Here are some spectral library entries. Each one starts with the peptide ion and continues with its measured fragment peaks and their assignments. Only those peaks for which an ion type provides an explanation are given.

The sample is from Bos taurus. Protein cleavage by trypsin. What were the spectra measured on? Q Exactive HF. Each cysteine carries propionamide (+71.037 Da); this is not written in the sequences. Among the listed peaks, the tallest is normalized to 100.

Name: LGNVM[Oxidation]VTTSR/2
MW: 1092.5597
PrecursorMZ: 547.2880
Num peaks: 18
86.097 100 immonium L/I
87.055 13 immonium N
104.053 16 immonium M
143.119 6 a2
171.112 12 b2
175.119 15 y1
201.123 10 internal-VT
285.156 20 b3
363.196 6 y3
405.210 10 y7++
464.246 26 y4
531.255 5 b5
538.774 9 p-NH3++
563.314 30 y5
646.348 12 y6-CH4SO
710.348 34 y6
809.418 6 y7
980.488 9 y9
Confidence in the match: 0.99

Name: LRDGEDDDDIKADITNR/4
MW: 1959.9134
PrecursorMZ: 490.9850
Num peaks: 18
175.119 39 y1
253.165 27 b2-NH3
270.191 27 b2
289.162 30 y2
373.182 31 y3-NH3
390.208 100 y3
409.228 68 y7++
465.773 46 y8++
503.292 53 y4
523.285 31 y9++
571.281 66 b5
580.798 43 y10++
618.317 33 y5
638.315 32 y11++
686.307 38 b6
689.359 97 y6
695.831 24 y12++
817.457 45 y7
Confidence in the match: 0.99

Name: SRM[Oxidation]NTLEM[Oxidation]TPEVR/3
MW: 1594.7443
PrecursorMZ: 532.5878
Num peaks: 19
175.118 23 y1
250.645 35 y4++
274.187 36 y2
294.632 20 b5-H2O++
303.636 32 b5++
403.229 11 y3
500.279 100 y4
588.252 14 b5-H2O
601.329 43 y5
606.265 53 b5
684.366 15 y6-CH4SO
719.351 33 b6
730.353 18 y6-H2O
748.362 32 y6
784.393 11 b7-CH4SO
813.413 26 y7-CH4SO
848.393 25 b7
859.393 12 y7-H2O
877.404 25 y7
Confidence in the match: 0.99

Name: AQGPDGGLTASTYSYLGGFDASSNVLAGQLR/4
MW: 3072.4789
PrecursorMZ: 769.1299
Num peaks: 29
213.159 6 internal-VL
223.109 8 internal-YS-CO
251.103 6 internal-YS
262.121 6 internal-GGF
263.103 13 internal-FD
288.204 13 y2
320.124 6 internal-GFD
334.139 7 internal-FDA
377.148 6 internal-GGFD
416.263 6 y3
473.283 70 y4
544.320 89 y5
657.404 100 y6
679.302 9 b8-NH3
696.335 13 b8
756.473 20 y7
797.381 10 b9
850.404 8 b10-H2O
868.417 19 b10
870.514 16 y8
955.450 8 b11
957.553 26 y9
1038.487 15 b12-H2O
1044.574 34 y10
1056.493 11 b12
1115.624 9 y11
1230.645 11 y12
1288.577 33 b14-H2O
1469.637 8 b15
Confidence in the match: 0.99